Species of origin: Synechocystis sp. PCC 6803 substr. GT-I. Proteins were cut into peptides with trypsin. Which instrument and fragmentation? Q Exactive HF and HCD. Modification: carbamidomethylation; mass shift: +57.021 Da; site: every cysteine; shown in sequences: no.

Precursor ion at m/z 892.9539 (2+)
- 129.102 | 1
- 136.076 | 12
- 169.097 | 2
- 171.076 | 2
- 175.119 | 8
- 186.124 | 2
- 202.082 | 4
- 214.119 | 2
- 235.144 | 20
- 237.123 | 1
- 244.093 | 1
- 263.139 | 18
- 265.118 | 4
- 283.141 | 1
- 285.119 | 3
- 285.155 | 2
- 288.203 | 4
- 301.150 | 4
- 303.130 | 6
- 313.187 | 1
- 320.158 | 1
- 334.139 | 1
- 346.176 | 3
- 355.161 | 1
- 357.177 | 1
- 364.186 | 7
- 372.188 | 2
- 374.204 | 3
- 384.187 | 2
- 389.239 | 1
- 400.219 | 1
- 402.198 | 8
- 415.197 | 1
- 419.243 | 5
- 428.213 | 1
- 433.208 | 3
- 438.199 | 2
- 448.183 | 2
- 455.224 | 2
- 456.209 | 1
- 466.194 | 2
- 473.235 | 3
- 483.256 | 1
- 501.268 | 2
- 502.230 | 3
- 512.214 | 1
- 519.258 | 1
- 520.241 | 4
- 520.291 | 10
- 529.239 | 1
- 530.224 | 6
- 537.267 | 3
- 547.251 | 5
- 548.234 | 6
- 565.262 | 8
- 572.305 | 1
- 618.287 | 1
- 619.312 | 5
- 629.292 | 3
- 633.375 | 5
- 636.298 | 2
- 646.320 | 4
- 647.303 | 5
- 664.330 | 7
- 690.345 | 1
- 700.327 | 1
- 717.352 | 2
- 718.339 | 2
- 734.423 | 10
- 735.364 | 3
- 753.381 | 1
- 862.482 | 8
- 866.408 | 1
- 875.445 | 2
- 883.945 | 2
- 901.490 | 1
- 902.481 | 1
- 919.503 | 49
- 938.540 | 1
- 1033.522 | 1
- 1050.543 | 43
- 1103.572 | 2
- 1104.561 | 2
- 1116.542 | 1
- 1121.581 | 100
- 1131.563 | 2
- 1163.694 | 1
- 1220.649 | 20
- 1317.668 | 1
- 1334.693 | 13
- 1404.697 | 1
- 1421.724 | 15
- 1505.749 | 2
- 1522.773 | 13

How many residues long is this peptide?
A total of 16 residues.

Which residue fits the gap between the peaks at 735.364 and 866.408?
Measured gap 131.044 versus residue mass 131.040: a match to methionine (M).

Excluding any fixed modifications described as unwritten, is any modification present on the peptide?
None to report.

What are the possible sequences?
VYTSNVAMGQTLTMLR [confident, 99%]

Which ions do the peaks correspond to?
136.08: Imm-Y; 175.12: y1; 186.12: internal NV-CO; 202.08: internal SN; 214.12: internal NV; 235.14: a2; 237.12: internal YT-CO; 263.14: b2; 265.12: internal YT; 283.14: internal SNV-H2O; 285.12: internal TSN-H2O; 285.16: internal NVA; 288.20: y2; 301.15: internal SNV; 303.13: internal TSN; 346.18: b3-H2O; 364.19: b3; 372.19: internal SNVA; 400.22: internal GQTL; 402.20: internal TSNV; 419.24: y3; 433.21: b4-H2O; 466.19: internal YTSN; 520.29: y4; 537.27: a5; 547.25: b5-H2O; 548.23: b5-NH3; 565.26: b5; 633.38: y5; 646.32: b6-H2O; 647.30: b6-NH3; 664.33: b6; 717.35: b7-H2O; 718.34: b7-NH3; 734.42: y6; 735.36: b7; 753.38: y14-NH3++; 862.48: y7; 866.41: b8; 883.95: p-H2O++; 901.49: y8-H2O; 902.48: y8-NH3; 919.50: y8; 1033.52: y9-NH3; 1050.54: y9; 1103.57: y10-H2O; 1104.56: y10-NH3; 1121.58: y10; 1220.65: y11; 1317.67: y12-NH3; 1334.69: y12; 1404.70: y13-NH3; 1421.72: y13; 1505.75: y14-NH3; 1522.77: y14

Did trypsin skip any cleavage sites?
None.

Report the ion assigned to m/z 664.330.
For m/z 664.330, the assignment is b6: the first 6 residues (VYTSNV), charge 1+.

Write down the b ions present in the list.
b2, b3, b5, b6, b7 and b8.